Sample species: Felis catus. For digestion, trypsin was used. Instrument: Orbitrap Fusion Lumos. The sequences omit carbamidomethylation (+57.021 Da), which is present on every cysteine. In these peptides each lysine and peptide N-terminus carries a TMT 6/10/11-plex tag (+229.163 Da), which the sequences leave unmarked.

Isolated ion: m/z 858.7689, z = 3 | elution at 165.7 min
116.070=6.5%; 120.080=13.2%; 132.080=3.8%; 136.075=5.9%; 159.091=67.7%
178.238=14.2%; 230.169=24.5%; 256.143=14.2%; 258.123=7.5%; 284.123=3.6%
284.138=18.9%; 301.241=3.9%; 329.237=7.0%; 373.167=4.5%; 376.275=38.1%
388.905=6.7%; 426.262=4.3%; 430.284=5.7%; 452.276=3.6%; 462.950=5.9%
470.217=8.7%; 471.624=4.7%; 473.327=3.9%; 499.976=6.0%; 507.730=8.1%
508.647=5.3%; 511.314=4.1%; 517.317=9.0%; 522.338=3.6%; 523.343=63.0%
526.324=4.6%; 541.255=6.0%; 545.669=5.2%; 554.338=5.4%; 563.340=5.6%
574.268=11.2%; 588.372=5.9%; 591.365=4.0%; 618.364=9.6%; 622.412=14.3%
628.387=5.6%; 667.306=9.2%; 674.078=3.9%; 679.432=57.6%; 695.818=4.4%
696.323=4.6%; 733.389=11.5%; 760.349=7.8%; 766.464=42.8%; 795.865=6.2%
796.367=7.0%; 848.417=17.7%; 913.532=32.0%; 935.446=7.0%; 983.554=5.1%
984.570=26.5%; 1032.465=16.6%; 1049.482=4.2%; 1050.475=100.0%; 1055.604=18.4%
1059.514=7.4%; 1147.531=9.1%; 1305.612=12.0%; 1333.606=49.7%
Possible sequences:
  VTSTN[Deamidated]DSDPWWAAFSGVFK (confidence 0.99)
Molecular formula: C114[13C]8H174N24[15N]2O35
Backbone bonds with an ion: 18 of 18
Species: Felis catus
Peak assignments: 120.08 -> F immonium, 159.09 -> W immonium, 230.17 -> tag ion, 256.14 -> int(PW-CO), 258.12 -> int(WA), 284.14 -> int(PW), 301.24 -> a1, 329.24 -> b1, 373.17 -> int(WW), 376.28 -> y1, 430.28 -> b2, 470.22 -> int(PWW), 517.32 -> b3, 523.34 -> y2, 541.26 -> int(PWWA), 618.36 -> b4, 622.41 -> y3, 679.43 -> y4, 733.39 -> b5, 766.46 -> y5, 848.42 -> b6, 913.53 -> y6, 935.45 -> b7, 984.57 -> y7, 1032.47 -> b8-H2O, 1050.48 -> b8, 1055.60 -> y8, 1147.53 -> b9, 1305.61 -> a10, 1333.61 -> b10